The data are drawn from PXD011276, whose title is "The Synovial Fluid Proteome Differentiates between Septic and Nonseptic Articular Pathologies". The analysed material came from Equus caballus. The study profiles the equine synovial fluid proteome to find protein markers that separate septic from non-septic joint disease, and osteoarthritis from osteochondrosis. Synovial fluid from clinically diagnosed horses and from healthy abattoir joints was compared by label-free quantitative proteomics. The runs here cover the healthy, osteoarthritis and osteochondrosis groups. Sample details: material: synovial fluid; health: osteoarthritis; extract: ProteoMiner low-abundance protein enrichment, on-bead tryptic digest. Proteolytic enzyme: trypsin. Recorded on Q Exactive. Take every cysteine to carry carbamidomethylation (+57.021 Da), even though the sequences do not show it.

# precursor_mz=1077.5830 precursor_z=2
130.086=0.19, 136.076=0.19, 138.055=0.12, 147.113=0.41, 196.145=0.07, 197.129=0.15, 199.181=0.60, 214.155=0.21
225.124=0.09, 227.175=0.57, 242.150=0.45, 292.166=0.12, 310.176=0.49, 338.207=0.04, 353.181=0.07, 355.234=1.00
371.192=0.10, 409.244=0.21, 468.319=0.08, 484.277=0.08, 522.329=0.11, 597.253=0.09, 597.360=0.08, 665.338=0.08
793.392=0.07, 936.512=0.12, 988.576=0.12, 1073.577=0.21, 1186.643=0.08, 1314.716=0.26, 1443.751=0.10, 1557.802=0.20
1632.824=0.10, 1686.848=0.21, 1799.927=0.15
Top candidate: ILQIENEGAIHREEIVYK
Confidence: firm
Competing matches: none
Mods: none
Chemical formula: C96H156N26O30
Monoisotopic mass: 2153.1481 Da
Share of listed intensity explained: 88%
Cleavages seen: 12 of 17
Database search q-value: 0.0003
Protein match: C4a anaphylatoxin (LOC100059239, A0A9L0R7H5)
Location: 930-947
Protein's organism: Equus caballus
Order not fixed by the main ion series: G8-I10, R12-E14
What each peak is:
  147.113 y1
  310.176 y2
  409.244 y3
  522.329 y4
  936.512 y7
  1073.577 y8
  1314.716 y11
  1443.751 y12
  1557.802 y13
  1686.848 y14
  1799.927 y15
  227.175 b2
  355.234 b3
  468.319 b4
  597.360 b5
  1632.824 b14
  130.086 y1-NH3
  292.166 y2-H2O
  338.207 b3-NH3
  199.181 a2
  214.155 int LQ-CO
  242.150 int LQ
  353.181 int QIE-H2O
  371.192 int QIE
  484.277 int LQIE
  136.076 Imm-Y